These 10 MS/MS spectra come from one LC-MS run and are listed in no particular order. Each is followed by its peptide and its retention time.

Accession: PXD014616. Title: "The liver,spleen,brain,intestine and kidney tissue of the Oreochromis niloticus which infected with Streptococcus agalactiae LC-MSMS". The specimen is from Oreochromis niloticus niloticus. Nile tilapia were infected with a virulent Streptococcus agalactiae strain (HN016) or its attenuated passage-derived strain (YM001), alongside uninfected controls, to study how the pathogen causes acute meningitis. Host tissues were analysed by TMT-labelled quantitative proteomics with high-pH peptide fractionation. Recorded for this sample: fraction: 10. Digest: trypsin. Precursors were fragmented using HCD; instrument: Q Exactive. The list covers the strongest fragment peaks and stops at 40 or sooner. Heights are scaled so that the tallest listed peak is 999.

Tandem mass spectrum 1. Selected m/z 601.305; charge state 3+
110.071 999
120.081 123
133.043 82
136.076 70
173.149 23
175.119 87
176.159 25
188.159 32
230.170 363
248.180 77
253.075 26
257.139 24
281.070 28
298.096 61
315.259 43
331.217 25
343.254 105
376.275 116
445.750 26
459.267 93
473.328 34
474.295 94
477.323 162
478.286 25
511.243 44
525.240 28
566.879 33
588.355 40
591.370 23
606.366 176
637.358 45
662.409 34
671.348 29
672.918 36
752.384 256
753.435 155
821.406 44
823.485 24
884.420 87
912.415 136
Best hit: [TMT6plex]-LMYDC[Carbamidomethyl]HFETK[TMT6plex]
Probability: 0.99
Also possible: none
Peak assignments: imm H (110.071), tag ion (230.170), b4+ (752.384), y3+ (606.366), y2+ (477.323), y4+ (753.435), b5+ (912.415), imm F (120.081), y1+ (376.275), b1+ (343.254), b2+ (474.295), a5+ (884.420), imm C(cam) (133.043), imm Y (136.076), int(C[Carbamidomethyl]H) (298.096), b3+ (637.358), a1+ (315.259), y3-H2O+ (588.355), b6++ (525.240), y5++ (445.750)
Recorded at 51.0 min

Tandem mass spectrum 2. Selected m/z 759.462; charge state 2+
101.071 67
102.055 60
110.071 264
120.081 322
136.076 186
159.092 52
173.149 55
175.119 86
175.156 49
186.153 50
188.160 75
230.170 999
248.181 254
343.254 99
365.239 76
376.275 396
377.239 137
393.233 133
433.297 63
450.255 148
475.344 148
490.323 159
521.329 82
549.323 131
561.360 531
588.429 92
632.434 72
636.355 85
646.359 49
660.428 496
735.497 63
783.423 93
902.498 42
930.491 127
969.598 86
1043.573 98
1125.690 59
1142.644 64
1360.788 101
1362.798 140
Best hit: [TMT6plex]-YGVSFFLVK[TMT6plex]
Probability: 0.99
Also possible: none
Peak assignments: tag ion (230.170), y1+ (376.275), imm F (120.081), imm Y (136.076), b2+ (450.255), y2+ (475.344), b1+ (393.233), b3+ (549.323), b6+ (930.491), b7+ (1043.573), b5+ (783.423), y3+ (588.429), y6+ (969.598), b4+ (636.355), a3+ (521.329), a1+ (365.239), b8+ (1142.644), y4+ (735.497), y8+ (1125.690), a6+ (902.498)
Recorded at 83.1 min

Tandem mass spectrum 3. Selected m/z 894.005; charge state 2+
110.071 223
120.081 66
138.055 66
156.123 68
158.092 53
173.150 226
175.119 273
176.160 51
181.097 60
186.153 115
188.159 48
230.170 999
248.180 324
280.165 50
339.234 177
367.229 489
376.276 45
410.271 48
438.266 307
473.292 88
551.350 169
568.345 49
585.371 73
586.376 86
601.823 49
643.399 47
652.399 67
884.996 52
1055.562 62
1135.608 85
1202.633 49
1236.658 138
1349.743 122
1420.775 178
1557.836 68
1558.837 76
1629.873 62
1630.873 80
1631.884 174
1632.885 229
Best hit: [TMT6plex]-HALTTSTNFPTVLR
Probability: 0.99
Also possible: none
Peak assignments: tag ion (230.170), b1+ (367.229), b2+ (438.266), y1+ (175.119), imm H (110.071), y13+ (1420.775), a1+ (339.234), b3+ (551.350), y11+ (1236.658), y12+ (1349.743), y10+ (1135.608), y5+ (585.371), b4+ (652.399), imm F (120.081), b8+ (1055.562), y1-NH3+ (158.092), parent-H2O++ (884.996), b9+ (1202.633), y5-NH3+ (568.345), b9++ (601.823), a2+ (410.271)
Recorded at 50.1 min

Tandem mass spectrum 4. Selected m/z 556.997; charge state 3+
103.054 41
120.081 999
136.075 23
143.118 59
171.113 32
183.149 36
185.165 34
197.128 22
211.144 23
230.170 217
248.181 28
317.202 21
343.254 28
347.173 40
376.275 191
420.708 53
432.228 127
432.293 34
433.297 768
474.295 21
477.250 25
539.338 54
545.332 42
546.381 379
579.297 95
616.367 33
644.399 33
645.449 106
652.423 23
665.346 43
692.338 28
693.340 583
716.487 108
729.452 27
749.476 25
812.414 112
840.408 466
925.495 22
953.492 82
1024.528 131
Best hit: [TMT6plex]-SDFNFLAVLGK[TMT6plex]
Probability: 0.99
Also possible: none
Peak assignments: imm F (120.081), y2+ (433.297), b4+ (693.340), b5+ (840.408), y3+ (546.381), tag ion (230.170), y1+ (376.275), b7+ (1024.528), b2+ (432.228), a5+ (812.414), y5+ (716.487), y4+ (645.449), b3+ (579.297), b6+ (953.492), int(AV-CO) (143.118), a4+ (665.346), int(AV) (171.113), a6+ (925.495), b1+ (317.202)
Recorded at 89.1 min

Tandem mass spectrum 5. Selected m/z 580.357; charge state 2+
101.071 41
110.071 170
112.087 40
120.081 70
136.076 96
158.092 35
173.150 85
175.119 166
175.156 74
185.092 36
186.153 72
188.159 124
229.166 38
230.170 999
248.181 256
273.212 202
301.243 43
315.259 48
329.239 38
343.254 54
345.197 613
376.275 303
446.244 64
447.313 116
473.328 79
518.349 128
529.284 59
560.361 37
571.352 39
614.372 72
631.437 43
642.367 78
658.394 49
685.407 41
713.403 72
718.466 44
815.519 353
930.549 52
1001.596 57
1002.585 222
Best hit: [TMT6plex]-DPSLAAK[TMT6plex]
Probability: 0.99
Also possible: none
Peak assignments: tag ion (230.170), b1+ (345.197), y6+ (815.519), y1+ (376.275), y3+ (518.349), y2+ (447.313), b4+ (642.367), a4+ (614.372), b5+ (713.403), b3+ (529.284), y5+ (718.466), y4+ (631.437), a5+ (685.407), parent-H2O++ (571.352)
Recorded at 34.4 min

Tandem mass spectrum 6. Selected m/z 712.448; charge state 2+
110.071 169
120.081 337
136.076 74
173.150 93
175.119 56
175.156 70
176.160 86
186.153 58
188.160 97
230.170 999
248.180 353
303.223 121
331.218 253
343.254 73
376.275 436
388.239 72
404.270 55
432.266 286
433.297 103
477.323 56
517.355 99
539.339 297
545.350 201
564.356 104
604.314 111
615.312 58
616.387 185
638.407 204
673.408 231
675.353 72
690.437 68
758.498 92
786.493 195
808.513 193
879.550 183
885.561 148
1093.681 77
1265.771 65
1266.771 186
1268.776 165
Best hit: [TMT6plex]-TTIAGIVYK[TMT6plex]
Probability: 0.99
Also possible: none
Peak assignments: tag ion (230.170), y1+ (376.275), y2+ (539.339), b2+ (432.266), b1+ (331.218), b5+ (673.408), y3+ (638.407), b3+ (545.350), b6+ (786.493), y5+ (808.513), b4+ (616.387), y6+ (879.550), b7+ (885.561), a1+ (303.223), a3+ (517.355), a6+ (758.498), y8+ (1093.681), imm Y (136.076), a2+ (404.270)
Recorded at 58.3 min

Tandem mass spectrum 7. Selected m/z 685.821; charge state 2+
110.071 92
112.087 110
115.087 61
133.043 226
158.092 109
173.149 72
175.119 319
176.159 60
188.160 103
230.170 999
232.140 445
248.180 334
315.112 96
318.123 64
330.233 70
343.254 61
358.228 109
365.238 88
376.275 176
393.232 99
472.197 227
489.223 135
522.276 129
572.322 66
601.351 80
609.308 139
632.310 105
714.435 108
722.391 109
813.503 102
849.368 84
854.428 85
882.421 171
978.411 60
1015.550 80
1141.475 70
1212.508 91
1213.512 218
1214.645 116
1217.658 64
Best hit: [TMT6plex]-YESLC[Carbamidomethyl]PGC[Carbamidomethyl]R
Probability: 0.99
Also possible: none
Peak assignments: tag ion (230.170), y1+ (175.119), y4-NH3+ (472.197), imm C(cam) (133.043), b5+ (882.421), b3+ (609.308), y4+ (489.223), b2+ (522.276), imm R-NH3 (112.087), y1-NH3+ (158.092), b4+ (722.391), b1+ (393.232), int(C[Carbamidomethyl]PG) (315.112), a1+ (365.238), a5+ (854.428), y7+ (849.368), y2-NH3+ (318.123), y8+ (978.411)
Recorded at 37.4 min

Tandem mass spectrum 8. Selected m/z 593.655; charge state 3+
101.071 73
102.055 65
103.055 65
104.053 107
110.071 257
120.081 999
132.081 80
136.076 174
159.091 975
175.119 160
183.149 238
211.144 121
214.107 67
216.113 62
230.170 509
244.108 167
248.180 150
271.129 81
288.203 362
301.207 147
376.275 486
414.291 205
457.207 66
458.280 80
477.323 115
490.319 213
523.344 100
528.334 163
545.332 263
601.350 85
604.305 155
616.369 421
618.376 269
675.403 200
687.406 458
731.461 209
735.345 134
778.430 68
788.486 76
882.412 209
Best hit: [TMT6plex]-AIMAAPLFMSNDLR
Probability: 0.99
Also possible: none
Peak assignments: imm F (120.081), tag ion (230.170), b5+ (687.406), b4+ (616.369), y2+ (288.203), b3+ (545.332), int(PL-CO) (183.149), y7+ (882.412), b2+ (414.291), y1+ (175.119), y5+ (604.305), b1+ (301.207), y6+ (735.345), int(PL) (211.144), imm M (104.053)
Recorded at 82.7 min

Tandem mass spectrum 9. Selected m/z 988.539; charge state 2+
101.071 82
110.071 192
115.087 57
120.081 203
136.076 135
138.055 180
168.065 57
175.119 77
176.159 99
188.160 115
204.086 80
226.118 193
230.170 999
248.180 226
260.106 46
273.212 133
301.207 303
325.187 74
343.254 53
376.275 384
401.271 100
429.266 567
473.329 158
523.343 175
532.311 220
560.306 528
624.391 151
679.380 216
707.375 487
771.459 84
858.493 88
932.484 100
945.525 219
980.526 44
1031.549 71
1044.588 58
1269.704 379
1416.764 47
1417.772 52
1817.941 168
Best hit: [TMT6plex]-AQMFPQVSSFTFK[TMT6plex]
Probability: 0.99
Also possible: none
Peak assignments: tag ion (230.170), b2+ (429.266), b3+ (560.306), b4+ (707.375), y1+ (376.275), y9+ (1269.704), b1+ (301.207), a3+ (532.311), y6+ (945.525), a4+ (679.380), imm F (120.081), int(PQ) (226.118), y2+ (523.343), y3+ (624.391), a1+ (273.212), a2+ (401.271), b6+ (932.484), y5+ (858.493), y4+ (771.459), imm Q (101.071), int(PQV) (325.187), b7+ (1031.549), y7+ (1044.588), y10+ isotope (1417.772), y10+ (1416.764), int(QM) (260.106)
Recorded at 81.7 min

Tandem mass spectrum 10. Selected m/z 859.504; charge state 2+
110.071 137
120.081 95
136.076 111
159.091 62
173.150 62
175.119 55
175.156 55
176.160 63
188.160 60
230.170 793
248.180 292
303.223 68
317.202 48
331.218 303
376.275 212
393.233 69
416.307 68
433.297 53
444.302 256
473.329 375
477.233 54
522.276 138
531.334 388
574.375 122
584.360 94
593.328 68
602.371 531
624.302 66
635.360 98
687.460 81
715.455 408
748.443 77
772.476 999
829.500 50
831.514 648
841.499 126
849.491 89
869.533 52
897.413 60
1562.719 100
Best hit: [TMT6plex]-YEILTPN[Deamidated]AIPK[TMT6plex]
Probability: 0.90
Also possible: none
Peak assignments: y5+ (772.476), tag ion (230.170), y2+ (473.329), y1+ (376.275), b2+ (522.276), imm Y (136.076), b3+ (635.360), b5+ (849.491), b4+ (748.443), b1+ (393.233), y6+ (869.533)
Recorded at 69.8 min